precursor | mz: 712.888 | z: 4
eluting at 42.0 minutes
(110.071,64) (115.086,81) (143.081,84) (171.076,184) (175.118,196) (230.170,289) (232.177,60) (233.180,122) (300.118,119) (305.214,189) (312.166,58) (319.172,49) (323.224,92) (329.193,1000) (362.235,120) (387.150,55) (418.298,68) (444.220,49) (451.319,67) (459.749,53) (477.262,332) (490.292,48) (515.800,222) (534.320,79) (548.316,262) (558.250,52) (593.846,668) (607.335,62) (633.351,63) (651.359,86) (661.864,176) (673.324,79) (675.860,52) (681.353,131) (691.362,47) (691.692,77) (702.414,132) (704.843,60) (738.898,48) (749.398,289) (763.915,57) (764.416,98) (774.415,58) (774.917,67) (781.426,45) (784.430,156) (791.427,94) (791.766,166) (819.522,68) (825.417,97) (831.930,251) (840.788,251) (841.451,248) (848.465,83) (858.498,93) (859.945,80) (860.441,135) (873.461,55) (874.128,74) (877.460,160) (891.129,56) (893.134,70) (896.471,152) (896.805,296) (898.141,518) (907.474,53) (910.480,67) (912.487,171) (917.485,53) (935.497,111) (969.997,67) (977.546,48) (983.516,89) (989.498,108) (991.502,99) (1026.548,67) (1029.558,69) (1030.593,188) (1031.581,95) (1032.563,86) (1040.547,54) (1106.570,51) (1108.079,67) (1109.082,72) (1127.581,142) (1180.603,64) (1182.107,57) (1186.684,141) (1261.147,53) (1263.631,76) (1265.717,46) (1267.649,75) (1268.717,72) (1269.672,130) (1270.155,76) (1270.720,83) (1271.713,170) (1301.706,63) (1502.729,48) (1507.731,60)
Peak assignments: 175.118 is y1, 329.193 is y3, 444.220 is y4, 1030.593 is y7, 515.800 is y7^2, 1186.684 is y9, 593.846 is y9^2, 1301.706 is y10, 651.359 is y10^2, 763.915 is y13^2, 877.460 is y16^2, 791.427 is y19^3, 362.235 is b1, 477.262 is b2, 548.316 is b5^2, 633.351 is b7^2, 661.864 is b8^2, 738.898 is b10^2, 774.415 is b11^2, 831.930 is b12^2, 860.441 is b13^2, 840.788 is b18^3, 312.166 is y3-NH3, 300.118 is int. GEP(+15.99), 305.214 is intact tag, 764.416 is y13^2 13C, 774.917 is b11^2 13C, 791.766 is y19^3 13C
Proposed sequence: (+304.21)-GDK(+304.21)GEP(+15.99)GGPGADGVPGK(+304.21)DGPR - 0.75
Observed mass: 2847.523 Da

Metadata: The material is from Homo sapiens. Cleavage enzyme: trypsin. The peptide ions were fragmented by HCD; the mass spectrometer was Orbitrap Exploris 480.